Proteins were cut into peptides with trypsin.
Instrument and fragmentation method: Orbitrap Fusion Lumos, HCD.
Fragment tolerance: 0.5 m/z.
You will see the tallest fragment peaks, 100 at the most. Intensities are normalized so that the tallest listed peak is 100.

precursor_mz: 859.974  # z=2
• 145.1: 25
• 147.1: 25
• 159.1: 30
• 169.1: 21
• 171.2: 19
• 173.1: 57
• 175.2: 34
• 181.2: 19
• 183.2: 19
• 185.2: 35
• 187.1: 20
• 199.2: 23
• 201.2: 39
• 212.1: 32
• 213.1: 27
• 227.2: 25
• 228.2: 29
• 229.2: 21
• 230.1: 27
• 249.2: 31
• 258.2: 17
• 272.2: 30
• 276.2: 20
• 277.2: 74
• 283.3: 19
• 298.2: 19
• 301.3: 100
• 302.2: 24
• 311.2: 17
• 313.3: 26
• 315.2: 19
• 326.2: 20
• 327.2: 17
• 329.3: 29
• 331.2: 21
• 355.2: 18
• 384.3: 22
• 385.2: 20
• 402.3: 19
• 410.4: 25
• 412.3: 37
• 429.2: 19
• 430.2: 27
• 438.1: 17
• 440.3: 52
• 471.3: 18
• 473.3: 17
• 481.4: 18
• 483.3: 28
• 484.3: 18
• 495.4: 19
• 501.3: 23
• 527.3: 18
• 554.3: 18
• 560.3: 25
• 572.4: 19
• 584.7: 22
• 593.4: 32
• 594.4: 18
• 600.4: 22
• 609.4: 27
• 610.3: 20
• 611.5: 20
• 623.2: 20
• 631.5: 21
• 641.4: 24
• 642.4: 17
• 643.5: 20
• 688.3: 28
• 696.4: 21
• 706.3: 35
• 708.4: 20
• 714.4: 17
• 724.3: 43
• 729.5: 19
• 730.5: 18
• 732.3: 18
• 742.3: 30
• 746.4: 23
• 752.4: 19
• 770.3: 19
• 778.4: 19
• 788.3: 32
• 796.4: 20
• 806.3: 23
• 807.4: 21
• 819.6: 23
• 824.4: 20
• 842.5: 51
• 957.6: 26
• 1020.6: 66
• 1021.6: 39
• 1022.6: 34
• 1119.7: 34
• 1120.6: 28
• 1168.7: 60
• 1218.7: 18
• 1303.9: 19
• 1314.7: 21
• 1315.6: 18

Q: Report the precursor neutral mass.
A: The m/z less the proton mass (1.00728), all multiplied by 2, is 1717.933 Da.

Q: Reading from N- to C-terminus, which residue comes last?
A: Lysine (K)

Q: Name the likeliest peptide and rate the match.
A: TAVTGAVAQLTIYEPGK (confident, 99%)

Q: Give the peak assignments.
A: a2 145.1 | y1 147.1 | b2 173.1 | y2-NH3 187.1 | b3 272.2 | y3 301.3 | b4-H2O 355.2 | a5 402.3 | b5-H2O 412.3 | y4 or b5 430.2 | a6 473.3 | b6-H2O 483.3 | b6 501.3 | a7 572.4 | y5 593.4 | b7 600.4 | y6 706.3 | y14(2+) 724.3 | y7 807.4 | y10 1119.7 | y10 13C 1120.6 | y11 1218.7

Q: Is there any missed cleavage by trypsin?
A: The peptide contains none.